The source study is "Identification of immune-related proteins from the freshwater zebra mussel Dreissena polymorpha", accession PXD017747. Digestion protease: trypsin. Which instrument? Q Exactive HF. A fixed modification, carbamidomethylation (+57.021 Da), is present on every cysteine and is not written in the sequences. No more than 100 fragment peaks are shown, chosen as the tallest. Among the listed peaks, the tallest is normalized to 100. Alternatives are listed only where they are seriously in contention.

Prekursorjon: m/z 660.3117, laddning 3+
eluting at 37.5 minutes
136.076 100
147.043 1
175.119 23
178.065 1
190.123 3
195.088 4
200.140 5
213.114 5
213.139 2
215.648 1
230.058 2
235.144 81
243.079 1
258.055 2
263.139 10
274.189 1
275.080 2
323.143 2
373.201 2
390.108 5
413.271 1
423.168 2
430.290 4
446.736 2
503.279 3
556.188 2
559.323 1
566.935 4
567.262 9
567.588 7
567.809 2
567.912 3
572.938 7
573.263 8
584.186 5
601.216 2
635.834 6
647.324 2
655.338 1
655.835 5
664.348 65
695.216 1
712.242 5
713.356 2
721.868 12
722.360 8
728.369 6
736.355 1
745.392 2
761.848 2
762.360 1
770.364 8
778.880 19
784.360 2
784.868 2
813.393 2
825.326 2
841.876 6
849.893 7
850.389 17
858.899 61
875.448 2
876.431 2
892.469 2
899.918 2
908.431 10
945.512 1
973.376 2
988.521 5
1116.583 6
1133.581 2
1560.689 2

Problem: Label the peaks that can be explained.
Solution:
- 175.12: y_1
- 430.29: y_3
- 215.65: y_3++
- 745.39: y_6
- 373.20: y_6++
- 892.47: y_7
- 446.74: y_7++
- 503.28: y_8++
- 635.83: y_10++
- 664.35: y_11++
- 721.87: y_12++
- 778.88: y_13++
- 858.90: y_14++
- 572.94: y_14+++
- 908.43: y_15++
- 263.14: b_2
- 423.17: b_3
- 728.37: y_6-NH3
- 988.52: y_8-NH3
- 1116.58: y_9-NH3
- 655.34: y_11-H2O++
- 655.84: y_11-NH3++
- 770.36: y_13-NH3++
- 849.89: y_14-H2O++
- 850.39: y_14-NH3++
- 899.92: y_15-NH3++
- 235.14: a_2
- 195.09: int(GH)
- 275.08: int(CN)
- 390.11: int(CND)
- 136.08: imm Y

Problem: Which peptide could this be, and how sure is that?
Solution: YVCNDGHQLFGEEVRR, 0.99